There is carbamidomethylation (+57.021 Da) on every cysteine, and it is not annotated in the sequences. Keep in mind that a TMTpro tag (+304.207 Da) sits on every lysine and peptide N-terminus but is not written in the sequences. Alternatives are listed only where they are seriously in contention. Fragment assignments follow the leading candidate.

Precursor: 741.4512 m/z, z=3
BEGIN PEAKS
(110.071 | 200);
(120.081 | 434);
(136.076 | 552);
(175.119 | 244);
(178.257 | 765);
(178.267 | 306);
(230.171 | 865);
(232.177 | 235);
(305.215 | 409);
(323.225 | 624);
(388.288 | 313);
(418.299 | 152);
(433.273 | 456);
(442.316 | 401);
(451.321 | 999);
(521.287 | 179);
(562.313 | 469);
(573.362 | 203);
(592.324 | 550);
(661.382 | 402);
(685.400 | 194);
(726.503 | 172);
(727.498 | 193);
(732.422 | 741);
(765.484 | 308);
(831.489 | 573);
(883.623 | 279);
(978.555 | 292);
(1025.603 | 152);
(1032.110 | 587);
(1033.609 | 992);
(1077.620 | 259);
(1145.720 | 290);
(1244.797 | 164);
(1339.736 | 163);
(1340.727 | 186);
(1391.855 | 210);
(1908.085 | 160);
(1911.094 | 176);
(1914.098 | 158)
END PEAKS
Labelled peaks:
451.321	y1
732.422	b4
831.489	b5
562.313	b2
433.273	b1
120.081	F immonium
305.215	tag ion
661.382	b3
442.316	y2^2
978.555	b6
1145.720	y4
883.623	y2
1077.620	b7
1391.855	y6
573.362	y4^2
1244.797	y5
First choice: QEVAVFVFDKK
Reliability: confident
Molecular formula: C86[13C]21H171N17[15N]6O26
Explained intensity: 44%
Backbone bonds with an ion: 9 of 10
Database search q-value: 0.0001
Species: Mus musculus
Measured neutral mass: 2221.332 Da
Residues whose order the peaks leave open: F8-D9

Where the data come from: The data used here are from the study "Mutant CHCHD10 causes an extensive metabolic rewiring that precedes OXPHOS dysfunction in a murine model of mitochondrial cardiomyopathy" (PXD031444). This one is from Mus musculus. Sample conditions: material: heart. Proteins were cut into peptides with trypsin. Instrument and fragmentation method: Orbitrap Fusion Lumos, HCD.